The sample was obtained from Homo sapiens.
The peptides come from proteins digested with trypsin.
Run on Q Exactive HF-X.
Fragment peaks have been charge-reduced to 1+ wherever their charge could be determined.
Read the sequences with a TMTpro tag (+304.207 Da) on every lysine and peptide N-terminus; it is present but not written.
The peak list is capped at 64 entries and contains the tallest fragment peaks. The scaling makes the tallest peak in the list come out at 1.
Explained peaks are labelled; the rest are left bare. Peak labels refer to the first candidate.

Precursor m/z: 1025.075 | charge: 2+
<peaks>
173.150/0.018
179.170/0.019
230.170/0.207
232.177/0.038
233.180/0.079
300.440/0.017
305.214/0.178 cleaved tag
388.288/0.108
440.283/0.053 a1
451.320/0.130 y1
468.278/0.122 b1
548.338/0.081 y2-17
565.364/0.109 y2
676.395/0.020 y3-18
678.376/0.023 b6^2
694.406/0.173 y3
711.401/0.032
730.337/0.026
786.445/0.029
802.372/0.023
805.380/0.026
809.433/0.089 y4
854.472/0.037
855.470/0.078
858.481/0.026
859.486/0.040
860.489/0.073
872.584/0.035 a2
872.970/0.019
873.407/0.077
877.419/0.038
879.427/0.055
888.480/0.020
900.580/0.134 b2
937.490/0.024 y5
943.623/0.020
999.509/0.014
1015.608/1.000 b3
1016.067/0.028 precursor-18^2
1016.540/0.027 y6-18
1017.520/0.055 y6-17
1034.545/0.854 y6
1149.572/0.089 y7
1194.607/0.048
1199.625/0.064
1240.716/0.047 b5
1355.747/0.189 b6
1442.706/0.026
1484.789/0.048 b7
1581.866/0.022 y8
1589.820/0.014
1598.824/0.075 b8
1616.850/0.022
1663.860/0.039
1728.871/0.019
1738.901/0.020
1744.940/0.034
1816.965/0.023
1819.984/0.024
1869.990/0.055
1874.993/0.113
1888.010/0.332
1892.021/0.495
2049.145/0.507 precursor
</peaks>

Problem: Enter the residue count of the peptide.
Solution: 9 residues in total.

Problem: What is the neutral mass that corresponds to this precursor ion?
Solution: Result 2048.135 Da; calc: (m/z − 1.00728) × 2.

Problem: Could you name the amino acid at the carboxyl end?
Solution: K = lysine.

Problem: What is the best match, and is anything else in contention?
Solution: YKDPQDENK
Certainty: 99%

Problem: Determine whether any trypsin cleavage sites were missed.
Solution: The peptide has 1, after K2.

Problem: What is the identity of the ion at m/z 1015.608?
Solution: The signal at m/z 1015.608 is annotated b3: the first 3 residues (YKD), charge 1+.